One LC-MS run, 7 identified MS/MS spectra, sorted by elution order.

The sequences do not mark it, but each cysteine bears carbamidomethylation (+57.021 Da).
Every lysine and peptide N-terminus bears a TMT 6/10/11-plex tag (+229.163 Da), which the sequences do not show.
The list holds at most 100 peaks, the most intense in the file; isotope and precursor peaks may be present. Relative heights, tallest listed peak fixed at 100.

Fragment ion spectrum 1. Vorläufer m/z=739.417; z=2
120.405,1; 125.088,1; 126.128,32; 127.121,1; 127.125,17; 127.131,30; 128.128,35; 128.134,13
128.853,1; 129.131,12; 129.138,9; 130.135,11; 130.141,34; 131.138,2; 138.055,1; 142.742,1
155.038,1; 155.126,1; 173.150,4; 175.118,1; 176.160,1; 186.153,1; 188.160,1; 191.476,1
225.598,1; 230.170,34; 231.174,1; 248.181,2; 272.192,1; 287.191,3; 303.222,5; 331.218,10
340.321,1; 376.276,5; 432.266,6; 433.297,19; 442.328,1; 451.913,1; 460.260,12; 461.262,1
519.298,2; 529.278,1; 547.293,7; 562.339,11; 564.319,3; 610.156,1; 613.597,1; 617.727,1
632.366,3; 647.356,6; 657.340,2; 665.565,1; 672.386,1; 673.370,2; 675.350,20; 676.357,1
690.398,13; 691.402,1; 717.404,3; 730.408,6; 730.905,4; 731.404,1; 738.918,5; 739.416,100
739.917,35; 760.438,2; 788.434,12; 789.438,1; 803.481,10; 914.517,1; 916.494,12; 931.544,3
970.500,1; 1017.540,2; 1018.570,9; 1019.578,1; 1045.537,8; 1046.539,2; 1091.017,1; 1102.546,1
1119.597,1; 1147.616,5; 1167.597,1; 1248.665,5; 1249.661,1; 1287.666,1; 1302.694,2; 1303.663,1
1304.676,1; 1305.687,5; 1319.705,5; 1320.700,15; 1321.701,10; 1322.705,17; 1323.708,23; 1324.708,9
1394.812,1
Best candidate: TESQLQEGK (99%)
Calculated monoisotopic mass: 1476.8190 Da
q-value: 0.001
Peptide ends: one end was not made by the enzyme
Stretches of unproven order: none
Interpreted peaks: 126.128 -> tag reporter; 127.121 -> tag reporter; 127.125 -> tag reporter; 127.131 -> tag reporter; 128.128 -> tag reporter; 128.134 -> tag reporter; 129.131 -> tag reporter; 129.138 -> tag reporter; 130.135 -> tag reporter; 130.141 -> tag reporter; 131.138 -> tag reporter; 230.170 -> intact tag; 231.174 -> intact tag 13C; 303.222 -> a(1); 331.218 -> b(1); 376.276 -> y(1); 432.266 -> a(2); 433.297 -> y(2); 460.260 -> b(2); 461.262 -> b(2) 13C; 519.298 -> a(3); 529.278 -> b(3)-18; 547.293 -> b(3); 562.339 -> y(3); 647.356 -> a(4); 657.340 -> b(4)-18; 672.386 -> y(4)-18; 673.370 -> y(4)-17; 675.350 -> b(4); 676.357 -> b(4) 13C; 690.398 -> y(4); 691.402 -> y(4) 13C; 730.408 -> p-18^2; 730.905 -> p-18^2 13C; 731.404 -> p-18^2 13C2; 739.416 -> p^2; 739.917 -> p^2 13C; 760.438 -> a(5); 788.434 -> b(5); 789.438 -> b(5) 13C; 803.481 -> y(5); 914.517 -> y(6)-17; 916.494 -> b(6); 931.544 -> y(6); 1017.540 -> a(7); 1018.570 -> y(7); 1019.578 -> y(7) 13C; 1045.537 -> b(7); 1046.539 -> b(7) 13C; 1147.616 -> y(8)

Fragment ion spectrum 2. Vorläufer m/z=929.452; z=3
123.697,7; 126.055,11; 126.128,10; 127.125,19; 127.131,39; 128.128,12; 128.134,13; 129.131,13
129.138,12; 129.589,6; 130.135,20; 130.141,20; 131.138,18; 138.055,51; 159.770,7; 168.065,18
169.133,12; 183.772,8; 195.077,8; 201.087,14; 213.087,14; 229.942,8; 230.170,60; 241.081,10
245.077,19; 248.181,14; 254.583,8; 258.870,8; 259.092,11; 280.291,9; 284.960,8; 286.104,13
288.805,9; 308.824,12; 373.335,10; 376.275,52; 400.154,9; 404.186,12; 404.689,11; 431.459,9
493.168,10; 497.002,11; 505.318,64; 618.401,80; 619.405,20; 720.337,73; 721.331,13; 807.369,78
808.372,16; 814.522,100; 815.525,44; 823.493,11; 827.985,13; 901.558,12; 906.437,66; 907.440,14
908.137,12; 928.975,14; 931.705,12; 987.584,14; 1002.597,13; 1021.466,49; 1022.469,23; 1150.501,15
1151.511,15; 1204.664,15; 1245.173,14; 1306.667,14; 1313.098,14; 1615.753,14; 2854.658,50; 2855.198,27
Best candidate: SSSNDSVDEETAESDTSPVLEK as its M+2 isotope (99%)
Calculated monoisotopic mass: 2783.3238 Da
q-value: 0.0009
Stretches of unproven order: S1-D5, E10-E13, S14-D15, P18-V19
Interpreted peaks: 126.128 -> tag reporter; 127.125 -> tag reporter; 127.131 -> tag reporter; 128.128 -> tag reporter; 128.134 -> tag reporter; 129.131 -> tag reporter; 129.138 -> tag reporter; 130.135 -> tag reporter; 130.141 -> tag reporter; 131.138 -> tag reporter; 201.087 -> internal AE; 230.170 -> intact tag; 241.081 -> internal EE-18; 245.077 -> internal DE; 259.092 -> internal EE; 376.275 -> y(1); 505.318 -> y(2); 618.401 -> y(3); 619.405 -> y(3) 13C; 720.337 -> b(5); 807.369 -> b(6); 808.372 -> b(6) 13C; 814.522 -> y(5); 815.525 -> y(5) 13C; 901.558 -> y(6); 906.437 -> b(7); 907.440 -> b(7) 13C; 1002.597 -> y(7); 1021.466 -> b(8); 1022.469 -> b(8) 13C; 1150.501 -> b(9); 1151.511 -> b(9) 13C; 1204.664 -> y(9)

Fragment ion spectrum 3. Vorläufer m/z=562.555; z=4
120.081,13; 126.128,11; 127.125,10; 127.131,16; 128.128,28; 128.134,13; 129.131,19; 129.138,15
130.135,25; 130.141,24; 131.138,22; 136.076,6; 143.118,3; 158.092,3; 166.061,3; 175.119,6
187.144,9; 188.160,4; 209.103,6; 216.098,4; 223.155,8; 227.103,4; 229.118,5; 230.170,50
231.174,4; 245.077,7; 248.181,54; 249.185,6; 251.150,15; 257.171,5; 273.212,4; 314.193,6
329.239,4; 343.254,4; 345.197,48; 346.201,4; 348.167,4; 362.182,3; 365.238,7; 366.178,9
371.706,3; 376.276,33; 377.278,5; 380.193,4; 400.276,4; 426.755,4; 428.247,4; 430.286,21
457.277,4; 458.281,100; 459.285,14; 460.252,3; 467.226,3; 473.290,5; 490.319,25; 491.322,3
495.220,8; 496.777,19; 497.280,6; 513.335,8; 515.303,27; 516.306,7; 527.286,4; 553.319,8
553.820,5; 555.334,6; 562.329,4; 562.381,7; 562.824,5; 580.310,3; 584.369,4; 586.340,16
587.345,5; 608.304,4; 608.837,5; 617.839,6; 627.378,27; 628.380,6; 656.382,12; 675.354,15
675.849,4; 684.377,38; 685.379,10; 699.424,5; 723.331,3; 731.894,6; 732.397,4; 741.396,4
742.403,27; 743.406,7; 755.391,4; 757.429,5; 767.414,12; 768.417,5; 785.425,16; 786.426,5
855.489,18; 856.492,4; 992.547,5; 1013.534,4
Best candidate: DLPETLN[Deamidated]ELHLDHNK (99%)
Calculated monoisotopic mass: 2246.1949 Da
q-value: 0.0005
Stretches of unproven order: none
Interpreted peaks: 126.128 -> tag reporter; 127.125 -> tag reporter; 127.131 -> tag reporter; 128.128 -> tag reporter; 128.134 -> tag reporter; 129.131 -> tag reporter; 129.138 -> tag reporter; 130.135 -> tag reporter; 130.141 -> tag reporter; 131.138 -> tag reporter; 223.155 -> internal LH-28; 227.103 -> internal PE; 229.118 -> internal LN[Deamidated]; 230.170 -> intact tag; 231.174 -> intact tag 13C; 245.077 -> internal N[Deamidated]E; 251.150 -> internal LH; 314.193 -> y(3)^2; 345.197 -> b(1); 346.201 -> b(1) 13C; 362.182 -> internal ELH-18; 366.178 -> internal HLD; 371.706 -> y(4)^2; 376.276 -> y(1); 377.278 -> y(1) 13C; 380.193 -> internal ELH; 428.247 -> y(5)^2; 430.286 -> a(2); 458.281 -> b(2); 459.285 -> b(2) 13C; 473.290 -> y(2)-17; 490.319 -> y(2); 491.322 -> y(2) 13C; 495.220 -> internal N[Deamidated]ELH; 496.777 -> y(6)^2; 497.280 -> y(6)^2 13C; 553.319 -> y(7)^2; 553.820 -> y(7)^2 13C; 555.334 -> b(3); 608.837 -> y(8)-18^2; 617.839 -> y(8)^2; 627.378 -> y(3); 628.380 -> y(3) 13C; 656.382 -> a(4); 675.354 -> y(9)^2; 684.377 -> b(4); 685.379 -> b(4) 13C; 731.894 -> y(10)^2; 732.397 -> y(10)^2 13C; 742.403 -> y(4); 743.406 -> y(4) 13C; 757.429 -> a(5); 767.414 -> b(5)-18; 768.417 -> b(5)-18 13C; 785.425 -> b(5); 786.426 -> b(5) 13C; 855.489 -> y(5); 856.492 -> y(5) 13C; 992.547 -> y(6); 1013.534 -> b(7)

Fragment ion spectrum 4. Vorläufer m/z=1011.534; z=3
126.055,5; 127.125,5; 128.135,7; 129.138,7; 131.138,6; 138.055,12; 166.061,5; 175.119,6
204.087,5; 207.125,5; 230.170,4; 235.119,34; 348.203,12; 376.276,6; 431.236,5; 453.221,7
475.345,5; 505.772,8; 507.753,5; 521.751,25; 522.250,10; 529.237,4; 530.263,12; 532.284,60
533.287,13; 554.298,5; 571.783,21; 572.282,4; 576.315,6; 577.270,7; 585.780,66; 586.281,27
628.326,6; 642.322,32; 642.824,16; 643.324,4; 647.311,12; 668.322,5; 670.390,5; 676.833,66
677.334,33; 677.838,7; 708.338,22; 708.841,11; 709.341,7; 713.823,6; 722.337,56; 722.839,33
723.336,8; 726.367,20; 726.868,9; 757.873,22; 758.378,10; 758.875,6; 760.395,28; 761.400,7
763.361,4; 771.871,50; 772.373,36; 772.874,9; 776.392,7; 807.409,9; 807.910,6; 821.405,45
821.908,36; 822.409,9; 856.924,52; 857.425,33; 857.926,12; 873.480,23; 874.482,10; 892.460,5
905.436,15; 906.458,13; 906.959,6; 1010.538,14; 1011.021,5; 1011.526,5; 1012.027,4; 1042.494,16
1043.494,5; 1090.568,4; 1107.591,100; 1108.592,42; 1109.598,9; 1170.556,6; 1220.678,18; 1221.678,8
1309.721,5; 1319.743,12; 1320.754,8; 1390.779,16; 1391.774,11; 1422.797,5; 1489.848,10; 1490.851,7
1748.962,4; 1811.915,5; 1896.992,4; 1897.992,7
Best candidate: RTCEEHQLCVVAVLPHILDTGAAGR as its M+1 isotope (99%)
Calculated monoisotopic mass: 3030.5694 Da
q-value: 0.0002
Stretches of unproven order: R1-E4, G21-G24
Interpreted peaks: 127.125 -> tag reporter; 128.135 -> tag reporter; 129.138 -> tag reporter; 131.138 -> tag reporter; 175.119 -> y(1); 207.125 -> internal PH-28; 230.170 -> intact tag; 235.119 -> internal PH; 348.203 -> internal LPH; 431.236 -> y(5); 453.221 -> b(5)^2; 505.772 -> y(10)^2; 521.751 -> b(6)^2; 522.250 -> b(6)^2 13C; 532.284 -> y(6); 533.287 -> y(6) 13C; 554.298 -> y(11)^2; 576.315 -> internal PHILD; 577.270 -> b(7)-17^2; 585.780 -> b(7)^2; 586.281 -> b(7)^2 13C; 642.322 -> b(8)^2; 642.824 -> b(8)^2 13C; 643.324 -> b(8)^2 13C2; 647.311 -> y(7); 713.823 -> b(9)-17^2; 722.337 -> b(9)^2; 722.839 -> b(9)^2 13C; 723.336 -> b(9)^2 13C2; 760.395 -> y(8); 761.400 -> y(8) 13C; 763.361 -> b(10)-17^2; 771.871 -> b(10)^2; 772.373 -> b(10)^2 13C; 772.874 -> b(10)^2 13C2; 776.392 -> b(4); 821.405 -> b(11)^2; 821.908 -> b(11)^2 13C; 822.409 -> b(11)^2 13C2; 856.924 -> b(12)^2; 857.425 -> b(12)^2 13C; 857.926 -> b(12)^2 13C2; 873.480 -> y(9); 874.482 -> y(9) 13C; 905.436 -> b(5); 906.458 -> b(13)^2; 906.959 -> b(13)^2 13C; 1042.494 -> b(6); 1043.494 -> b(6) 13C; 1090.568 -> y(11)-17; 1107.591 -> y(11); 1108.592 -> y(11) 13C; 1109.598 -> y(11) 13C2; 1170.556 -> b(7); 1220.678 -> y(12); 1221.678 -> y(12) 13C; 1319.743 -> y(13); 1320.754 -> y(13) 13C; 1390.779 -> y(14); 1391.774 -> y(14) 13C; 1489.848 -> y(15); 1490.851 -> y(15) 13C; 1748.962 -> y(17); 1811.915 -> b(13)

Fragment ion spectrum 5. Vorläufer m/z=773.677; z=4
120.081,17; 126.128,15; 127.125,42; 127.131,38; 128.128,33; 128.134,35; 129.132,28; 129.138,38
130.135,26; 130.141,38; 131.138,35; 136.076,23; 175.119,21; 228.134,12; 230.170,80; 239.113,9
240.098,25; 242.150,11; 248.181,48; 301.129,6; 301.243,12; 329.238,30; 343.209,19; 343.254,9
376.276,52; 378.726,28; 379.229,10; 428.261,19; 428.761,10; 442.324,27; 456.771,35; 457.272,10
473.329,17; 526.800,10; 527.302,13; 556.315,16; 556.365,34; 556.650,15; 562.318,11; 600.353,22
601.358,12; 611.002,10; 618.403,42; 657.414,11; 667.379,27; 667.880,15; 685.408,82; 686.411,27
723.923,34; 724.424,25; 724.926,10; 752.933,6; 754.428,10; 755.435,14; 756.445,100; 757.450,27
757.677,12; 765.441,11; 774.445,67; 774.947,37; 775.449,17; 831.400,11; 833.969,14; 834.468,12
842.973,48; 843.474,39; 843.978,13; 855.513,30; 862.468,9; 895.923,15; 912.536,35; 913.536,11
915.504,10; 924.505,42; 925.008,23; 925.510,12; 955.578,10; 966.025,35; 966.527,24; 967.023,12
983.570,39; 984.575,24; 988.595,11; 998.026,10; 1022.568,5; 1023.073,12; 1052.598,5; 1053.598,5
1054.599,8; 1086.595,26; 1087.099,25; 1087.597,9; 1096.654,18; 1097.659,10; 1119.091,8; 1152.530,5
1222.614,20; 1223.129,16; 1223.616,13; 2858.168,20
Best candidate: VLNEAVGALM[Oxidation]YHTITLTREDLEK as its M+1 isotope (99%)
Calculated monoisotopic mass: 3089.6837 Da
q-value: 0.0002
Stretches of unproven order: H12-T13, T15-R18, E19-D20, L21-E22
Interpreted peaks: 126.128 -> tag reporter; 127.125 -> tag reporter; 127.131 -> tag reporter; 128.128 -> tag reporter; 128.134 -> tag reporter; 129.132 -> tag reporter; 129.138 -> tag reporter; 130.135 -> tag reporter; 130.141 -> tag reporter; 131.138 -> tag reporter; 136.076 -> immonium Y; 228.134 -> internal LN; 230.170 -> intact tag; 239.113 -> internal HT; 242.150 -> internal GAL; 301.129 -> internal YH; 301.243 -> a(1); 329.238 -> b(1); 376.276 -> y(1); 442.324 -> b(2); 556.365 -> b(3); 562.318 -> y(12)^3; 618.403 -> y(3); 657.414 -> a(4); 667.379 -> y(9)^2; 667.880 -> y(9)^2 13C; 685.408 -> b(4); 686.411 -> b(4) 13C; 723.923 -> y(10)^2; 724.424 -> y(10)^2 13C; 724.926 -> y(10)^2 13C2; 756.445 -> b(5); 757.450 -> b(5) 13C; 765.441 -> y(11)-18^2; 833.969 -> y(12)-18^2; 834.468 -> y(12)-18^2 13C; 842.973 -> y(12)^2; 843.474 -> y(12)^2 13C; 843.978 -> y(12)^2 13C2; 855.513 -> b(6); 862.468 -> y(5); 912.536 -> b(7); 913.536 -> b(7) 13C; 915.504 -> y(13)-18^2; 924.505 -> y(13)^2; 925.008 -> y(13)^2 13C; 925.510 -> y(13)^2 13C2; 955.578 -> a(8); 966.025 -> y(14)-64^2; 966.527 -> y(14)-64^2 13C; 967.023 -> y(14)-64^2 13C2; 983.570 -> b(8); 984.575 -> b(8) 13C; 998.026 -> y(14)^2; 1096.654 -> b(9); 1097.659 -> b(9) 13C

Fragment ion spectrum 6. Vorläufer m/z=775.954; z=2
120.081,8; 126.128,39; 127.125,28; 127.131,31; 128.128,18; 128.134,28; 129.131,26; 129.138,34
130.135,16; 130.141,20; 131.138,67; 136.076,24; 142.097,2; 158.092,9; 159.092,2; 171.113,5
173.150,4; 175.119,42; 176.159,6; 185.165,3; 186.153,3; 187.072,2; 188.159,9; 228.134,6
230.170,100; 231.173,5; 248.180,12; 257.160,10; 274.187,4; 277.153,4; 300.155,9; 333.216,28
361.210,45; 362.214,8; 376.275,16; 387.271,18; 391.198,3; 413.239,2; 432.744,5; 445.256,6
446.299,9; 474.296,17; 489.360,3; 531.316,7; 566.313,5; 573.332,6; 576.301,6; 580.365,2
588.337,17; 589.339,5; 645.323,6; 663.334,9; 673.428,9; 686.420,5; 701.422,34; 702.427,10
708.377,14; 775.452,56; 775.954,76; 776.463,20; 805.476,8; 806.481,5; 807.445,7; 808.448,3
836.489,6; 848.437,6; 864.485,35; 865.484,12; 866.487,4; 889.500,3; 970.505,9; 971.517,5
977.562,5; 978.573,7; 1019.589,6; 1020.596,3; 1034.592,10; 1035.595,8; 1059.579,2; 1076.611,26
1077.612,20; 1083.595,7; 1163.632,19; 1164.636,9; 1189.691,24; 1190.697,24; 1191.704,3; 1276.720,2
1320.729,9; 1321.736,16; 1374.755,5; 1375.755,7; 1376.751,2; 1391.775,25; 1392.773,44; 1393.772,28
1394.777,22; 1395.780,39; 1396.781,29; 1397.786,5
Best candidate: MIGGLYLGELVR as its M+1 isotope (99%)
Calculated monoisotopic mass: 1548.8901 Da
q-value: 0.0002
Stretches of unproven order: none
Interpreted peaks: 126.128 -> tag reporter; 127.125 -> tag reporter; 127.131 -> tag reporter; 128.128 -> tag reporter; 128.134 -> tag reporter; 129.131 -> tag reporter; 129.138 -> tag reporter; 130.135 -> tag reporter; 130.141 -> tag reporter; 131.138 -> tag reporter; 136.076 -> immonium Y; 158.092 -> y(1)-17; 171.113 -> internal IG; 175.119 -> y(1); 187.072 -> internal GE; 228.134 -> internal IGG; 230.170 -> intact tag; 231.173 -> intact tag 13C; 257.160 -> y(2)-17; 274.187 -> y(2); 277.153 -> internal LY; 300.155 -> internal LGE; 333.216 -> a(1); 361.210 -> b(1); 362.214 -> b(1) 13C; 387.271 -> y(3); 391.198 -> internal GGLY; 413.239 -> internal LGEL; 446.299 -> a(2); 474.296 -> b(2); 531.316 -> b(3); 573.332 -> y(5); 588.337 -> b(4); 589.339 -> b(4) 13C; 673.428 -> a(5); 686.420 -> y(6); 701.422 -> b(5); 702.427 -> b(5) 13C; 775.452 -> p^2; 775.954 -> p^2 13C; 836.489 -> a(6); 864.485 -> b(6); 865.484 -> b(6) 13C; 866.487 -> b(6) 13C2; 977.562 -> b(7); 978.573 -> b(7) 13C; 1019.589 -> y(9); 1020.596 -> y(9) 13C; 1034.592 -> b(8); 1035.595 -> b(8) 13C; 1059.579 -> y(10)-17; 1076.611 -> y(10); 1077.612 -> y(10) 13C; 1163.632 -> b(9); 1164.636 -> b(9) 13C; 1189.691 -> y(11); 1190.697 -> y(11) 13C; 1191.704 -> y(11) 13C2; 1276.720 -> b(10)

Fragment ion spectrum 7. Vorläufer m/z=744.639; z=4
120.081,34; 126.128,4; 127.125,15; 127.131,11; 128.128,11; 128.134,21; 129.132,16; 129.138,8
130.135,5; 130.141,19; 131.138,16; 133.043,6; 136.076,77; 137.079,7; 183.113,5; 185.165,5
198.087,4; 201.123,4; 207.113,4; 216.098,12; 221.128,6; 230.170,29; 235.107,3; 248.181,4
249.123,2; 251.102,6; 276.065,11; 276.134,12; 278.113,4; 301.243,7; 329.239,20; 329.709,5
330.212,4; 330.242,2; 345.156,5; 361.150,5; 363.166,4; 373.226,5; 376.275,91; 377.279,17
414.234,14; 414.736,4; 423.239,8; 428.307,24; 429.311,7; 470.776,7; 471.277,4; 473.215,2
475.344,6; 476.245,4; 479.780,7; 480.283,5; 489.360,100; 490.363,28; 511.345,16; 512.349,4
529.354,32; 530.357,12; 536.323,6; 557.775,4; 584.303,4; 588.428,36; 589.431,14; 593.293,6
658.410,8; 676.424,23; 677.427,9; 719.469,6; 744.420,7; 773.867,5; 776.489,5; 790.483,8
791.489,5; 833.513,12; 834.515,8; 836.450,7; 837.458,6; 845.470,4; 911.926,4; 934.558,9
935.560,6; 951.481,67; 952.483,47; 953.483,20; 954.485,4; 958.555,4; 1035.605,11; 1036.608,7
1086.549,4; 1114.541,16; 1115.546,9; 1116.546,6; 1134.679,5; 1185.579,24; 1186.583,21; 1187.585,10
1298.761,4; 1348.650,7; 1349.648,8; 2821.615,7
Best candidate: VVTFCDYAYNTFQVTTGGMVLK as its M+3 isotope (98%)
Calculated monoisotopic mass: 2971.5229 Da
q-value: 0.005
Stretches of unproven order: N10-Q13
Interpreted peaks: 120.081 -> immonium F; 126.128 -> tag reporter; 127.125 -> tag reporter; 127.131 -> tag reporter; 128.128 -> tag reporter; 128.134 -> tag reporter; 129.132 -> tag reporter; 129.138 -> tag reporter; 130.135 -> tag reporter; 130.141 -> tag reporter; 131.138 -> tag reporter; 133.043 -> immonium C(cam); 136.076 -> immonium Y; 137.079 -> immonium Y 13C; 183.113 -> internal VT-18; 198.087 -> internal NT-18; 201.123 -> internal VT; 207.113 -> internal YA-28; 216.098 -> internal NT; 221.128 -> internal TF-28; 230.170 -> intact tag; 235.107 -> internal YA; 249.123 -> internal TF; 276.065 -> internal CD; 276.134 -> internal FQ; 278.113 -> internal YN; 301.243 -> a(1); 329.239 -> b(1); 330.242 -> b(1) 13C; 345.156 -> internal GGMV; 363.166 -> internal NTF; 376.275 -> y(1); 377.279 -> y(1) 13C; 428.307 -> b(2); 429.311 -> b(2) 13C; 489.360 -> y(2); 490.363 -> y(2) 13C; 511.345 -> b(3)-18; 512.349 -> b(3)-18 13C; 529.354 -> b(3); 530.357 -> b(3) 13C; 588.428 -> y(3); 589.431 -> y(3) 13C; 658.410 -> b(4)-18; 676.424 -> b(4); 677.427 -> b(4) 13C; 719.469 -> y(4); 776.489 -> y(5); 833.513 -> y(6); 834.515 -> y(6) 13C; 836.450 -> b(5); 837.458 -> b(5) 13C; 934.558 -> y(7); 935.560 -> y(7) 13C; 951.481 -> b(6); 952.483 -> b(6) 13C; 953.483 -> b(6) 13C2; 954.485 -> b(6) 13C3; 1035.605 -> y(8); 1036.608 -> y(8) 13C; 1086.549 -> a(7); 1114.541 -> b(7); 1115.546 -> b(7) 13C; 1116.546 -> b(7) 13C2; 1134.679 -> y(9); 1185.579 -> b(8); 1186.583 -> b(8) 13C; 1187.585 -> b(8) 13C2; 1348.650 -> b(9); 1349.648 -> b(9) 13C

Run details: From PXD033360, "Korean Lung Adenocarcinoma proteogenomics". The sample is from Homo sapiens. Proteogenomic study of lung adenocarcinoma in never-smokers lacking EGFR and ALK alterations, integrating genome, transcriptome and TMT-based proteome and phosphoproteome of tumors and adjacent normal tissue. Tumors were classified into proliferation, immune, angiogenesis and metabolism subgroups with distinct outcomes. Each run is one high-pH fraction of a TMT 10-plex set mixing several patients' samples. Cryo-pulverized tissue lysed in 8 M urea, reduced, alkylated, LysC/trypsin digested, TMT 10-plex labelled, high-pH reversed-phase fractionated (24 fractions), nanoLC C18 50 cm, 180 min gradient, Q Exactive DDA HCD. Conditions of this sample: material: lung tissue; clinical group: never-smoker lung adenocarcinoma without EGFR or ALK alteration; extract: tryptic peptides, high-pH reversed-phase fraction, global proteome; fraction: 23. The proteins underwent trypsin digestion. The measurements used Q Exactive as the mass spectrometer and HCD for fragmentation.